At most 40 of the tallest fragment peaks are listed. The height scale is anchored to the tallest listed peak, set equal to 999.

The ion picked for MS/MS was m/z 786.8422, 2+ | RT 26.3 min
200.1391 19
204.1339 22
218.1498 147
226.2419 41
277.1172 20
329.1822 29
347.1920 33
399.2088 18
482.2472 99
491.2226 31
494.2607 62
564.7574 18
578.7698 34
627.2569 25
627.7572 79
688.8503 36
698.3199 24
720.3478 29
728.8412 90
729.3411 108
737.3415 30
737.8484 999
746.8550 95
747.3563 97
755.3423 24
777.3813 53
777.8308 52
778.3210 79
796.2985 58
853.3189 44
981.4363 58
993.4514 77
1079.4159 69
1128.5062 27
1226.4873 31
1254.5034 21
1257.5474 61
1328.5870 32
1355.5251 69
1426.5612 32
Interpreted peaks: y2 +AK at 218.1498 | y3 +E at 347.1920 | y4 +F at 494.2607 | y7 +GPE at 777.3813 | y9 +SE at 993.4514 | b3 +RQN at 399.2088 | b6 +T(+79.97)SE at 796.2985 | b7 +G at 853.3189 | b9 +PE at 1079.4159 | b10 +F at 1226.4873 | b11 +E at 1355.5251 | b12 +A at 1426.5612 | y2-H2O at 200.1391 | y3-H2O at 329.1822 | b4-H3PO4 at 482.2472 | b6-H3PO4 at 698.3199 | b7-H3PO4 at 755.3423 | b9-H3PO4 at 981.4363 | b9-H3PO4^2 at 491.2226 | b10-H3PO4 at 1128.5062 | b10-H3PO4^2 at 564.7574 | b11-H3PO4 at 1257.5474 | b12-H3PO4 at 1328.5870 | precursor-H3PO4^2 at 737.8484 | precursor-H2O^2 at 777.8308 | precursor-NH3^2 at 778.3210 | internal EF at 277.1172
Candidates:
1. RQNT(+79.97)SEGPEFEAK (prob. 0.98)
Mods: phosphorylation on T4
Formula: C62H98N19O27P
Precursor mass error: +5.2 ppm
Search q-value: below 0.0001
Residues the ladder does not order: R1-N3, S5-E6, P8-E9

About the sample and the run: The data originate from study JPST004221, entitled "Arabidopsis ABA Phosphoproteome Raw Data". The sample was obtained from Arabidopsis thaliana. Conditions of this sample: strain: Col-0; genotype: wild type; material: root; treatment: abscisic acid (ABA); dose: 50 µM; time: 0 min; extract: phosphopeptide enrichment (HAMMOC). Cleaved with trypsin. Fragmentation was carried out by HCD, with Q Exactive as the instrument.